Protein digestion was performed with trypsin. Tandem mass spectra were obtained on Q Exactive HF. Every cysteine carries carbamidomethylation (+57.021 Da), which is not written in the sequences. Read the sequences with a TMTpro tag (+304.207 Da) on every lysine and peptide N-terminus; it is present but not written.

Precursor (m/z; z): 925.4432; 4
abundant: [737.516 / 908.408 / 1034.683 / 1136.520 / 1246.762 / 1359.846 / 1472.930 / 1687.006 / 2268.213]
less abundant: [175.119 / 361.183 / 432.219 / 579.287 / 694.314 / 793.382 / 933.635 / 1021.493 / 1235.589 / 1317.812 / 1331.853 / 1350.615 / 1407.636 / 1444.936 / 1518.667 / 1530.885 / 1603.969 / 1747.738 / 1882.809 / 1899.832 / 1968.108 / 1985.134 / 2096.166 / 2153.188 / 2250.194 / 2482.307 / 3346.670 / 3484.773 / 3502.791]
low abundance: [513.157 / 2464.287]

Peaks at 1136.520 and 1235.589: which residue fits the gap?
Observed 99.069, residue mass 99.068, matched to valine (V).

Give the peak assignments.
175.119 (y1 +R), 361.183 (y3 +AD), 432.219 (y4 +A), 579.287 (y5 +F), 694.314 (y6 +D), 793.382 (y7 +V), 908.408 (y8 +D), 1021.493 (y9 +L), 1136.520 (y10 +D), 1235.589 (y11 +V), 1350.615 (y12 +D), 1407.636 (y13 +G), 737.516 (b1 +K), 933.635 (b3 +PV), 1034.683 (b4 +T), 1246.762 (b6 +PD), 1359.846 (b7 +L), 1472.930 (b8 +L), 1603.969 (b9 +M), 1518.667 (y14-NH3), 1687.006 (b10-H3PO4), 1331.853 (a7), 1444.936 (a8)

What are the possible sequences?
* KPVTPDLLMT(ph)PS(ph)DQGDVDLDVDFAADR, probability 99%

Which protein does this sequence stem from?
Sodium-dependent proline transporter (Slc6a7, P28573), residues 11 to 37.

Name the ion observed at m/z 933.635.
Identity of m/z 933.635: b3 - the first 3 residues (KPV), charge 1+.

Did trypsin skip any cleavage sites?
No, none.